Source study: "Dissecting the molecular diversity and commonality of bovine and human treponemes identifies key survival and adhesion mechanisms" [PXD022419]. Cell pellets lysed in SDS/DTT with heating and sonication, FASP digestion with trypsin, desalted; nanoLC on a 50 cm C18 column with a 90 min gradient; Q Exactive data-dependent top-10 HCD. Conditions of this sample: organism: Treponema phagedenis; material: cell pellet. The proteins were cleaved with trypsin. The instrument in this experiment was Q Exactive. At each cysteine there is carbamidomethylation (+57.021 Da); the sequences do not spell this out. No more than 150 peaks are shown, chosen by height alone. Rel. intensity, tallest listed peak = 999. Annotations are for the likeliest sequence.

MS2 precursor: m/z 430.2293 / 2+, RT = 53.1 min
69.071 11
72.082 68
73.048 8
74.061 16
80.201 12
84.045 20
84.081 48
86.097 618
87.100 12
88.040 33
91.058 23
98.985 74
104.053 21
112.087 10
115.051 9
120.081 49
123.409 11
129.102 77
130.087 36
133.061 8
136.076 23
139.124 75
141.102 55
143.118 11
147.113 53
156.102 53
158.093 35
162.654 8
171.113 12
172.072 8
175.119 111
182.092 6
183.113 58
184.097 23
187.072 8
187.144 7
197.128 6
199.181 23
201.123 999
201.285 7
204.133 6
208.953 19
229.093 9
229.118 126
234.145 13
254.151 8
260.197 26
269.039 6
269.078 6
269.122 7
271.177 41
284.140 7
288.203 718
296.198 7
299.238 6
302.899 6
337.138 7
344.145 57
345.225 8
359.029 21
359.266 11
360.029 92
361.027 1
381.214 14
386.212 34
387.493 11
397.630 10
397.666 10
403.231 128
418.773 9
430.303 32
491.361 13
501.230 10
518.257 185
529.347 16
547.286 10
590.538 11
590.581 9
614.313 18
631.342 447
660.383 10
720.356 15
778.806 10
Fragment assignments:
175.119,y1 +R
288.203,y2 +L
403.231,y3 +D
518.257,y4 +D
631.342,y5 +I
229.118,b2 +DI
158.093,y1-NH3
271.177,y2-NH3
501.230,y4-NH3
614.313,y5-NH3
88.040,a1
201.123,a2
344.145,internal IDD
86.097,imm L/I
112.087,imm R-NH3
87.100,imm L/I iso1
Peptide call: DIIDDLR
Posterior probability: 0.98
Competing matches: n/a
Modifications: none
Theoretical neutral mass: 858.4447 Da
Mass error: -0.8 ppm
Bonds covered: 5 of 6
Residues whose order the peaks leave open: D1-I2